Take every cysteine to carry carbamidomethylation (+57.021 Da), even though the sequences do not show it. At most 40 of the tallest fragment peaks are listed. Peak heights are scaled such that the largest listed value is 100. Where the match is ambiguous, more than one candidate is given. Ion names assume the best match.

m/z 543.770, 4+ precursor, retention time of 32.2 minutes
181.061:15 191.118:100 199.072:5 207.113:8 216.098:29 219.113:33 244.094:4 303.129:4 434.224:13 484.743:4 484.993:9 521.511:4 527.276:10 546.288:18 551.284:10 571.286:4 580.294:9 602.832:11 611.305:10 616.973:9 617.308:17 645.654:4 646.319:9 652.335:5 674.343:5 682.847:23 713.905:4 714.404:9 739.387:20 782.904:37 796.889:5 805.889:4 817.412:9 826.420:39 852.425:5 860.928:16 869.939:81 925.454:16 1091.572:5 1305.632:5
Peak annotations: 434.224: y4, 571.286: y5 +H, 1091.572: y9, 546.288: y9++, 602.832: y10++ +I, 682.847: y11++ +C, 739.387: y12++ +L, 782.904: y13++ +S, 826.420: y14++ +S, 551.284: y14+++, 219.113: b2 +AF, 580.294: b15+++, 652.335: y6-H2O, 817.412: y14-H2O++, 925.454: y16-NH3++, 860.928: b15-H2O++, 191.118: a2, 216.098: internal SQ, 303.129: internal SQS
Top hit: AFSQSSSLCIHQRVHTGEK (99%)
Modified residues: only the fixed ones
Chemical formula: C91H146N30O30S
Explained intensity: 64%
Cleavages seen: 9 of 18
Precursor neutral mass: 2171.051 Da
Order taken from the database: A1-F2, S3-S5, H11-V14, T16-K19

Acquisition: The sample originates from Homo sapiens. Recorded for this sample: strain: U2OS; extract: His10-SUMO-2 conjugate purification (denaturing). Enzyme used for proteolysis: trypsin. Fragmentation technique: HCD.